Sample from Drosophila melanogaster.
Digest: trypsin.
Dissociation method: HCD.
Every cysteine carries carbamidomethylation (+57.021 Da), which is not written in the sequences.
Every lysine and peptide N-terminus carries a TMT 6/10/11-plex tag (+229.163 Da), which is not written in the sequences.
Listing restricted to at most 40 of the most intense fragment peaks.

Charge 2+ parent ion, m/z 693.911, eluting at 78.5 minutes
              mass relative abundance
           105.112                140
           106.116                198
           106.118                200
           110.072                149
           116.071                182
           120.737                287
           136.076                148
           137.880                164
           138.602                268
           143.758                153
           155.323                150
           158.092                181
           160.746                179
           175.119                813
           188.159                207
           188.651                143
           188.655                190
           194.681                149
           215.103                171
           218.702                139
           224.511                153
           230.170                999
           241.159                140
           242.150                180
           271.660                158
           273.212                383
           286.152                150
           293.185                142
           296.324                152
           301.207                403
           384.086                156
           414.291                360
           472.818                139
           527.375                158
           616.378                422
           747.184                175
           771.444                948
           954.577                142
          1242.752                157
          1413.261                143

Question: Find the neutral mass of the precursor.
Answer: The value is 1385.807 Da, the product of (m/z − 1.00728) and 2.

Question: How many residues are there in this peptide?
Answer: Length: 10 residues.

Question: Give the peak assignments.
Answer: y(1)+ at 175.119, y(5)+ at 616.378, b(1)+ at 301.207, b(2)+ at 414.291, b(3)+ at 527.375, b(5)+ at 771.444, y(1)-NH3+ at 158.092, y(2)-NH3+ at 286.152, a(1)+ at 273.212, cleaved tag at 230.170

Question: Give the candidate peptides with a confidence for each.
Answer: ALLEDVTIQR
Est. probability: 0.98